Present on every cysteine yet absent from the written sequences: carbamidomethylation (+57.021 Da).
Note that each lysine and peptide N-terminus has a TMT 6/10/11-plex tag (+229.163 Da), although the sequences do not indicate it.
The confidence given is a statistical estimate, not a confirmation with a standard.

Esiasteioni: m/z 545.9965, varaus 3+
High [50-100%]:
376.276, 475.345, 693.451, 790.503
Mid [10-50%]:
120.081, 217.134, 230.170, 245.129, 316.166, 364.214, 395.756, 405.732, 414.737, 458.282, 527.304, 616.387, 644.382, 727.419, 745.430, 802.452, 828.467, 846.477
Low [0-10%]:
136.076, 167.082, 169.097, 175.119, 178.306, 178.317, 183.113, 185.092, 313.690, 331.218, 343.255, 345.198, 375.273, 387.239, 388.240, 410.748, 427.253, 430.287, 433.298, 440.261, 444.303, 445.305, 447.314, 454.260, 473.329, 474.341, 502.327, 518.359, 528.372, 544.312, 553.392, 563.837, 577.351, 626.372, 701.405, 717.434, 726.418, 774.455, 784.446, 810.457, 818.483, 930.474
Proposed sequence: DISVTTPFAVK
Estimated confidence: confident
Elemental formula: C70[13C]8H128N14[15N]2O21
Calculated monoisotopic mass: 1634.9649 Da
Precursor error: +1.7 ppm
Cleavages seen: 8 of 10
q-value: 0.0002
Neutral mass: 1634.968 Da
Order not shown by the fragments: S3-V4, F8-A9
Peak identities: y1 (376.276), y2 (475.345), y4 (693.451), y5 (790.503), y5^2 (395.756), b1 (345.198), b2 (458.282), b4 (644.382), b5 (745.430), b6 (846.477), y3-H2O (528.372), y5-NH3^2 (387.239), b3-H2O (527.304), b4-H2O (626.372), b5-H2O (727.419), b6-H2O (828.467), a2 (430.287), a4 (616.387), a5 (717.434), a6 (818.483), int. PF-CO (217.134), int. PF (245.129), int. PFA (316.166), imm(F) (120.081), tag ion (230.170)

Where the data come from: The sample originates from Arabidopsis thaliana. Digested with trypsin. Acquisition: HCD on Orbitrap Fusion Lumos.